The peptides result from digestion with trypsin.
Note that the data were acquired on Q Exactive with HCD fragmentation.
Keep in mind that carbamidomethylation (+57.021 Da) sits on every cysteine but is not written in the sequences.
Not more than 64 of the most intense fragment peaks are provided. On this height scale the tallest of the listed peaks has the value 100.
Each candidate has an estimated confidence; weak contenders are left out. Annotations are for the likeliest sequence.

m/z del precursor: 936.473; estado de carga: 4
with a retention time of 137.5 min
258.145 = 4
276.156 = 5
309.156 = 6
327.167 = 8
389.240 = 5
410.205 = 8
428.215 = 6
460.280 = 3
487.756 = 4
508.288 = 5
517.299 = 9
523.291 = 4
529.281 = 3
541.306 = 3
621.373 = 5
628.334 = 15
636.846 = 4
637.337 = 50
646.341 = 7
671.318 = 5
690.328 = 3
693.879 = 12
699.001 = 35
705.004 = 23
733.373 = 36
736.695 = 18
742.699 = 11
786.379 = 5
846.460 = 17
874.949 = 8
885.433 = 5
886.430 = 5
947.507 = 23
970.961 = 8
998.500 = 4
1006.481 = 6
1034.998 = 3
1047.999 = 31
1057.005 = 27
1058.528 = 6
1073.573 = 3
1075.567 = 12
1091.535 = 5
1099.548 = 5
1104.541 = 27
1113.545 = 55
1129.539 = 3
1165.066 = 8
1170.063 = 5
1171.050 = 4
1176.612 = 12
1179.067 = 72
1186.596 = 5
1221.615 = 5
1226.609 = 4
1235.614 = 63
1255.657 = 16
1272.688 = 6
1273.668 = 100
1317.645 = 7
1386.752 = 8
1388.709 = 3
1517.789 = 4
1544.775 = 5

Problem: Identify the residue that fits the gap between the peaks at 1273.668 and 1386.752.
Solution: The gap is 113.084, which matches leucine or isoleucine (L/I), residue mass 113.084.

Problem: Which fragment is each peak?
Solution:
- 276.156: y2 +EK
- 389.240: y3 +I
- 460.280: y4 +A
- 517.299: y5 +G
- 646.341: y6 +Q(+0.98)
- 733.373: y7 +S
- 846.460: y8 +I
- 947.507: y9 +T
- 1075.567: y10 +Q
- 1176.612: y11 +T
- 1273.668: y12 +P
- 637.337: y12^2
- 1386.752: y13 +L
- 693.879: y13^2
- 1517.789: y14 +M
- 508.288: b5
- 621.373: b6 +I
- 487.756: b9^2 +SEH
- 1073.573: b10 +V
- 1317.645: b12 +ED
- 1544.775: b15 +AGV
- 970.961: b19^2
- 1006.481: b20^2 +A
- 671.318: b20^3
- 1057.005: b21^2 +T
- 705.004: b21^3
- 1113.545: b22^2 +L
- 742.699: b22^3
- 1179.067: b23^2 +M
- 786.379: b23^3
- 1235.614: b24^2 +L
- 258.145: y2-18
- 628.334: y6-18
- 529.281: y10-18^2
- 1255.657: y12-18
- 1091.535: y21-17^2
- 1047.999: b21-18^2
- 1104.541: b22-18^2
- 1170.063: b23-18^2
- 1226.609: b24-18^2
- 309.156: internal-PTQ-18
- 327.167: internal-PTQ
- 428.215: internal-PTQT

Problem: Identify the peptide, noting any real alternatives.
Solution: VISHAISEHVEDAGVHSGDATLMLPTQTISQ(+0.98)GAIEK, probability 0.99

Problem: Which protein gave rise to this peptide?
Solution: Carbamoyl-phosphate synthase [ammonia], mitochondrial (Cps1, Q8C196), residues 1187 to 1222.

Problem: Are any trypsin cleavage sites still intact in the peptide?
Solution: Missed cleavages: none.